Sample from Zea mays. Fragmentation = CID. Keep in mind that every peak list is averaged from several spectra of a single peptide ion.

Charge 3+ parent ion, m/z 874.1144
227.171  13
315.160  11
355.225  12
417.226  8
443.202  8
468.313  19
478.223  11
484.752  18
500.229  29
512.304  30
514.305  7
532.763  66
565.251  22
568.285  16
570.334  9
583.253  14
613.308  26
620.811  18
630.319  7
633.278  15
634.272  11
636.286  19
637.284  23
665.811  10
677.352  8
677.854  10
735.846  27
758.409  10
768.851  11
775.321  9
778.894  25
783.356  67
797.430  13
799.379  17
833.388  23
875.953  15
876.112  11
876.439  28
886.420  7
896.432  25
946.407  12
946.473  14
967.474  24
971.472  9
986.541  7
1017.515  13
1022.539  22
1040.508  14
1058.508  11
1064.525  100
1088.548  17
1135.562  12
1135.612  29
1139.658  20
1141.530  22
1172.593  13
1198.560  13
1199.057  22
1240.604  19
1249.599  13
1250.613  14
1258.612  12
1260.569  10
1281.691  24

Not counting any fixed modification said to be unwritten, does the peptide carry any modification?
Reportable modification: yes; carbamidomethylation on C9.

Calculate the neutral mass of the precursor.
It comes to 2619.321 Da, via (m/z − 1.00728) × 3.

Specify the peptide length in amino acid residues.
25 residues in total.

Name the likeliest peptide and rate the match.
- LLIGDPSTC[+57.0215]TISINAPAIFASSSER - confident

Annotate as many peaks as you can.
- 227.171: b2
- 315.160: internal-SIN
- 478.223: y4
- 512.304: b5
- 532.763: y10++
- 565.251: y5
- 568.285: y11++
- 636.286: y6
- 783.356: y7
- 797.430: b8
- 896.432: y8
- 967.474: y9
- 1040.508: b10-H2O
- 1058.508: b10
- 1064.525: y10
- 1135.562: y11
- 1240.604: b12-H2O
- 1249.599: y12
- 1250.613: y12 13C
- 1258.612: b12

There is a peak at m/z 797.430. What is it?
At m/z 797.430 the ion is b8, which denotes the first 8 residues (LLIGDPST), charge 1+.